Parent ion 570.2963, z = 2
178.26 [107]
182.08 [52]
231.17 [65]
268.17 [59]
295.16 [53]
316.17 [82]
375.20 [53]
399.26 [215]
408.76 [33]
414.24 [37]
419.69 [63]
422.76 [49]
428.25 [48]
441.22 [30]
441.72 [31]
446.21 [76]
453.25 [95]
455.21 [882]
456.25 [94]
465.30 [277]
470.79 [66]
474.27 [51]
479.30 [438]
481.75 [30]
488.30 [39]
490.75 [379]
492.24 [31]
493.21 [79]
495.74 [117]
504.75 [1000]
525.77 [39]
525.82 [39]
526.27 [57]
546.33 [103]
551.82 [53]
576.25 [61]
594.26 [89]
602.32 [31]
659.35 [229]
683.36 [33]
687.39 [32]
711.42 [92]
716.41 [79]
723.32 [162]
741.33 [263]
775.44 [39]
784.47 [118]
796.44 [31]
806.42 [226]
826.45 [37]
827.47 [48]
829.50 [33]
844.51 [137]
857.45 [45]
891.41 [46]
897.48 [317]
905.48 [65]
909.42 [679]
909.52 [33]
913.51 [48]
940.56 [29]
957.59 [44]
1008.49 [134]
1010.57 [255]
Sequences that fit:
  FSVFGQVERA, 90%
Chemical formula: C52H78N14O15
Precursor mass error: +0.8 ppm
Share of listed intensity explained: 12%
From protein: Non-POU domain-containing octamer-binding protein (NONO, Q15233)
Precursor neutral mass: 1138.578 Da
Assigned peaks:
178.26 [107] = ?
182.08 [52] = ?
231.17 [65] = ?
268.17 [59] = ?
295.16 [53] = ?
316.17 [82] = b(3)-H2O
375.20 [53] = y(3)
399.26 [215] = ?
408.76 [33] = ?
414.24 [37] = ?
419.69 [63] = ?
422.76 [49] = ?
428.25 [48] = ?
441.22 [30] = ?
441.72 [31] = ?
446.21 [76] = ?
453.25 [95] = y(8) 2+
455.21 [882] = ?
456.25 [94] = y(4)-H2O
465.30 [277] = ?
470.79 [66] = ?
474.27 [51] = y(4)
479.30 [438] = ?
481.75 [30] = ?
488.30 [39] = ?
490.75 [379] = ?
492.24 [31] = ?
493.21 [79] = ?
495.74 [117] = ?
504.75 [1000] = ?
525.77 [39] = b(9) 2+
525.82 [39] = ?
526.27 [57] = ?
546.33 [103] = ?
551.82 [53] = ?
576.25 [61] = ?
594.26 [89] = ?
602.32 [31] = y(5)
659.35 [229] = y(6)
683.36 [33] = ?
687.39 [32] = ?
711.42 [92] = ?
716.41 [79] = ?
723.32 [162] = ?
741.33 [263] = ?
775.44 [39] = ?
784.47 [118] = ?
796.44 [31] = ?
806.42 [226] = y(7)
826.45 [37] = ?
827.47 [48] = ?
829.50 [33] = ?
844.51 [137] = ?
857.45 [45] = ?
891.41 [46] = ?
897.48 [317] = ?
905.48 [65] = y(8)
909.42 [679] = ?
909.52 [33] = ?
913.51 [48] = ?
940.56 [29] = ?
957.59 [44] = ?
1008.49 [134] = ?
1010.57 [255] = ?
Another precursor seems to contribute: KIADRFLLY (2+, m/z 569.83): y(1) 182.08, y(2) 295.16, b(4) 428.25, y(5) 711.42, y(6) 826.45, b(7) 844.51, y(7) 897.48, b(8) 957.59, y(8) 1010.57

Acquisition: Origin (species): Homo sapiens. The sample: material: brain tumor tissue; clinical group: medulloblastoma; extract: HLA class I immunoprecipitation (W6/32). Which protease was used? None; the peptides were measured undigested. Measured on Orbitrap Fusion Lumos (CID).